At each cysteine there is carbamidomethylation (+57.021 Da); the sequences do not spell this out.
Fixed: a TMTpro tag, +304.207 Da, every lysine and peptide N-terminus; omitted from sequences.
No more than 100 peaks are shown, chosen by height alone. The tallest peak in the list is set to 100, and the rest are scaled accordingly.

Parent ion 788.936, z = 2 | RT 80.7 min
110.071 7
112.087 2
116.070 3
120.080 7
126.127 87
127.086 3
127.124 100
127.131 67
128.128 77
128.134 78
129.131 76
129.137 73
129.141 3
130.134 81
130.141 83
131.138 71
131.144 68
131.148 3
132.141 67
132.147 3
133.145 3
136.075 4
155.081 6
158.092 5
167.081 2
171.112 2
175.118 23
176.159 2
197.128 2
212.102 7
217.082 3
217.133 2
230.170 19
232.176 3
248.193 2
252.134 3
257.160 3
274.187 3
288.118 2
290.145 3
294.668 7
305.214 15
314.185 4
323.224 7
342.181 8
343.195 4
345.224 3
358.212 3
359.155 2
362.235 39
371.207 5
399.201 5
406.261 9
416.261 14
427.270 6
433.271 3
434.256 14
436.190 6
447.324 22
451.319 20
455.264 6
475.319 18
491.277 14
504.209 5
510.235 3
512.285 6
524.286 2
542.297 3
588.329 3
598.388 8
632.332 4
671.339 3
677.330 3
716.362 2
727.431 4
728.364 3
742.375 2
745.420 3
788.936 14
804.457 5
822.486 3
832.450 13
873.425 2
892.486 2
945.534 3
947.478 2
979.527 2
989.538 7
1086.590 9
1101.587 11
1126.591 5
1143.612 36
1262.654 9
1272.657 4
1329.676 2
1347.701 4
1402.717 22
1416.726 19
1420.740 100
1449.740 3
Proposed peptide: EGPPFISEAAVR (99%)
PTMs: only the fixed ones
Theoretical neutral mass: 1575.8581 Da
Matched intensity: 73%
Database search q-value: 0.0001
Organism: Mus musculus
Precursor neutral mass: 1575.857 Da
Order not shown by the fragments: S7-E8
Labelled peaks:
- 112.087: imm. R-NH3
- 120.080: imm. F
- 126.127: reporter ion
- 127.124: reporter ion
- 127.131: reporter ion
- 128.128: reporter ion
- 128.134: reporter ion
- 129.131: reporter ion
- 129.137: reporter ion
- 129.141: reporter ion
- 130.134: reporter ion
- 130.141: reporter ion
- 131.138: reporter ion
- 131.144: reporter ion
- 131.148: reporter ion
- 132.141: reporter ion
- 132.147: reporter ion
- 133.145: reporter ion
- 158.092: y1-NH3
- 175.118: y1
- 252.134: internal-GPP
- 257.160: y2-NH3
- 274.187: y2
- 288.118: internal-SEA
- 305.214: tag ion
- 342.181: internal-PPF
- 345.224: y3
- 358.212: internal-PFI
- 359.155: internal-SEAA
- 399.201: internal-GPPF
- 406.261: a1
- 416.261: y4
- 434.256: b1
- 455.264: internal-PPFI
- 491.277: b2
- 542.297: internal-PPFIS
- 588.329: b3
- 632.332: y6
- 671.339: internal-PPFISE
- 745.420: y7
- 788.936: p 2+
- 804.457: a5
- 832.450: b5
- 892.486: y8
- 945.534: b6
- 989.538: y9
- 1086.590: y10
- 1126.591: y11-NH3
- 1143.612: y11

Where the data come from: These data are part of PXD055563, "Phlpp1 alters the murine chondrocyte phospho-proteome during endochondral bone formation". The specimen is from Mus musculus. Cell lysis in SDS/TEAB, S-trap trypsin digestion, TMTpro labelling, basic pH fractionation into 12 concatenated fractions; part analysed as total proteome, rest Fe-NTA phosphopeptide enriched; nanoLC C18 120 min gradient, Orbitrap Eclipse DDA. Recorded for this sample: material: chondrocytes; extract: total protein (unenriched); fraction: 10. The enzyme used for digestion was trypsin.